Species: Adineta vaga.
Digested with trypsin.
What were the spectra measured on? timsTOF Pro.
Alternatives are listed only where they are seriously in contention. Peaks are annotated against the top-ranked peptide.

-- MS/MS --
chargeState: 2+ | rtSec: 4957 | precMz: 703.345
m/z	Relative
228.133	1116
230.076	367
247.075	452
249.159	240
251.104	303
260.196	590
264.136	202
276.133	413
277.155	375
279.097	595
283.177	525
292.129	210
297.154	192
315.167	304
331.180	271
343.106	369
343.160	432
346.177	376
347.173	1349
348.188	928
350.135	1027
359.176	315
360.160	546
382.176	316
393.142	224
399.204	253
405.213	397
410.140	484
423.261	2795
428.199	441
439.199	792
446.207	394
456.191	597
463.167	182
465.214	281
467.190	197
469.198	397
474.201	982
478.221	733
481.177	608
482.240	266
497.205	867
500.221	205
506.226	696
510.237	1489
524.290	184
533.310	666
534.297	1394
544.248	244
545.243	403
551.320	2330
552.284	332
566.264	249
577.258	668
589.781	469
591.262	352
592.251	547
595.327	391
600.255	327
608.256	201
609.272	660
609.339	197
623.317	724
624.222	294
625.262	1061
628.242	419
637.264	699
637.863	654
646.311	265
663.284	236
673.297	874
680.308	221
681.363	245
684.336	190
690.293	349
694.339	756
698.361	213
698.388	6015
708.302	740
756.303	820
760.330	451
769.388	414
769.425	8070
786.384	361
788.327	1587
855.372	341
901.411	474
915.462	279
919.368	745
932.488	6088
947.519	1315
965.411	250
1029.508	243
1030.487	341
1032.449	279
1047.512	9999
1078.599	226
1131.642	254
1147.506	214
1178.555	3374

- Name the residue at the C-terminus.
  The residue is lysine (K).

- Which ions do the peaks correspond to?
  y2 +IK 260.196, y3 +Y 423.261, y4 +Q 551.320, y5 +F 698.388, y6 +A 769.425, y7 +Y 932.488, y8 +D 1047.512, y9 +M 1178.555, y9(2+) 589.781, b3 +GGL 228.133, b4 +M 359.176, b5 +D 474.201, b6 +Y 637.264, b7 +A 708.302, b8 +F 855.372, y4-H2O 533.310, y4-NH3 534.297, y5-NH3 681.363, y7-NH3 915.462, y8-H2O 1029.508, y8-NH3 1030.487, b5-H2O 456.191, b7-H2O 690.293, b9-H2O 965.411, a4 331.180, a5 446.207, a6 609.272, a7 680.308, precursor-H2O(2+) 694.339, int(MD) 247.075, int(YI-CO) 249.159, int(DY-CO) 251.104, int(QY-CO) 264.136, int(FQ) 276.133, int(YI) 277.155, int(DY) 279.097, int(QY) 292.129, int(AFQ) 347.173, int(DYA) 350.135, int(LMD) 360.160, int(YAF) 382.176, int(QYI) 405.213, int(MDY) 410.140, int(FQY) 439.199, int(MDYA) 481.177, int(DYAF) 497.205, int(YAFQ) 510.237, int(FQYI) 552.284

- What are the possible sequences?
  GGLMDYAFQYIK (99%)

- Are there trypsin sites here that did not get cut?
  No.

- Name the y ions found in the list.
  y2, y3, y4, y5, y6, y7, y8 and y9.